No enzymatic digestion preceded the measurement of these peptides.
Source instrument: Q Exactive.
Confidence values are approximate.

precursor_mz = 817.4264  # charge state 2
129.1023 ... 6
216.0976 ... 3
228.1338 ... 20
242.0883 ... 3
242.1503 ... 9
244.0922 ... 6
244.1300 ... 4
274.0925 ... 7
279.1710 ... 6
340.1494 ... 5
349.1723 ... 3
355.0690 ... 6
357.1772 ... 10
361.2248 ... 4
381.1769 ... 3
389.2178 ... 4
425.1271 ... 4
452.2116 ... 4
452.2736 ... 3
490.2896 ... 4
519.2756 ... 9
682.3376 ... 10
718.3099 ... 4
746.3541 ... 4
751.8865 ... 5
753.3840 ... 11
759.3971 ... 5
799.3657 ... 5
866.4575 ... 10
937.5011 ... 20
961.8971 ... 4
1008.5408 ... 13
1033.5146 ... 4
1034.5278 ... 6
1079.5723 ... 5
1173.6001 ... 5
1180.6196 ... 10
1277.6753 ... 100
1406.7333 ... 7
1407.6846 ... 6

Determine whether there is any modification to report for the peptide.
No reportable modification.

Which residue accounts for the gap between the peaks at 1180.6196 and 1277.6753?
Subtraction gives 97.0557, which matches the residue mass of proline (P) (97.0528).

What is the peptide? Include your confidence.
#1 INEPTAAALAYGLDKS (confidence 0.99)

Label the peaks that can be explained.
216.0976 [internal NE-CO], 228.1338 [b2+], 244.0922 [internal NE], 244.1300 [internal DK], 340.1494 [b3-NH3+], 349.1723 [y3+], 357.1772 [b3+], 519.2756 [y5+], 682.3376 [y6+], 751.8865 [y15-H2O++], 753.3840 [y7+], 866.4575 [y8+], 937.5011 [y9+], 1008.5408 [y10+], 1079.5723 [y11+], 1180.6196 [y12+], 1277.6753 [y13+], 1406.7333 [y14+]

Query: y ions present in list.
y3, y5, y6, y7, y8, y9, y10, y11, y12, y13 and y14.

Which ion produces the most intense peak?
At m/z 1277.6753 the ion is y13+, which denotes the last 13 residues (PTAAALAYGLDKS), charge 1+.

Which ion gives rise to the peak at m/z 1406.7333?
m/z 1406.7333 represents y14+, namely the last 14 residues (EPTAAALAYGLDKS), charge 1+.

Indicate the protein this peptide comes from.
Stress-70 protein, mitochondrial (HSPA9, P38646), residues 220 to 235.